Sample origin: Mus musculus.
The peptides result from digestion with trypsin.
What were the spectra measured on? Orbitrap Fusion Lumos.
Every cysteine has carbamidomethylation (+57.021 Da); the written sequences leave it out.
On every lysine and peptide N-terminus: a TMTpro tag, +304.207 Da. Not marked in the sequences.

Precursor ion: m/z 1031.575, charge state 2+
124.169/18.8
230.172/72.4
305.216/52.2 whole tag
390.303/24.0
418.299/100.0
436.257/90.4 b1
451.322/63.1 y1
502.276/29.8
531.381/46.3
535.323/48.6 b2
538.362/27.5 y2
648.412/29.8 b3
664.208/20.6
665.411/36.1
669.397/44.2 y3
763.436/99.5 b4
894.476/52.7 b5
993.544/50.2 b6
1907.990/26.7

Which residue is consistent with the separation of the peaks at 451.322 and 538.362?
The distance between the peaks is 87.040, which fits the residue mass of serine (S), 87.032.

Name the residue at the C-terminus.
K = lysine.

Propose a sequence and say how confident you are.
MVIDMVLATDMSK (confidence 0.99)

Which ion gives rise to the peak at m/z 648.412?
The peak at m/z 648.412 is b3: the first 3 residues (MVI), charge 1+.

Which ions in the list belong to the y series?
y1, y2 and y3.

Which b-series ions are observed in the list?
b1, b2, b3, b4, b5 and b6.

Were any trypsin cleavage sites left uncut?
The peptide contains none.